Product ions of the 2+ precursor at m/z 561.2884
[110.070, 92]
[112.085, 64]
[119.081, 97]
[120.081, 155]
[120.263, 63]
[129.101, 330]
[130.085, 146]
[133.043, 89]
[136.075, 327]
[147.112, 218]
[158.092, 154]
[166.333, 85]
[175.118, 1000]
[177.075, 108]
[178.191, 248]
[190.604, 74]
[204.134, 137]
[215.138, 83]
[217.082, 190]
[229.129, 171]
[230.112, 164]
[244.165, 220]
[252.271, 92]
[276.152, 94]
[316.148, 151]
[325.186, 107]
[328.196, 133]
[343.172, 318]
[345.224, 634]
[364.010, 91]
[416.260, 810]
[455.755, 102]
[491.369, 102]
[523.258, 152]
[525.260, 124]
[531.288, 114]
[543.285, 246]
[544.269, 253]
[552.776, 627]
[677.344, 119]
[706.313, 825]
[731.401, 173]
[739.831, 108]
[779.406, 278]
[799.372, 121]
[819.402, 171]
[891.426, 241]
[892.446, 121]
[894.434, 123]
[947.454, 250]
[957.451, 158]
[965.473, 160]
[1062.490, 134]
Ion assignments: 175.12 y1, 416.26 y3, 531.29 y4, 779.41 y6, 894.43 y7, 965.47 y8, 343.17 b3, 706.31 b6, 819.40 b7, 947.45 b8, 158.09 y1-NH3, 552.78 parent-NH3++, 217.08 int(DT), 112.09 immonium R-NH3, 120.08 immonium F
Peptide: RADTFDLQR, 99%
Monoisotopic mass: 1120.5625 Da | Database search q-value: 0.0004 | From protein: Dolichyl-diphosphooligosaccharide--protein glycosyltransferase subunit TUSC3 (TUSC3, Q13454) | Location: 162-170 | Organism: Homo sapiens | Measured neutral mass: 1120.562 Da | Residues whose order the peaks leave open: T4-F5

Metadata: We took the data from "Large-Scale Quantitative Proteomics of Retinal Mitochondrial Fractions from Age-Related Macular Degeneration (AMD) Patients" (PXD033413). Taxonomy: Homo sapiens. Digestion of the proteins employed trypsin. The measurements were made on Orbitrap Fusion Lumos.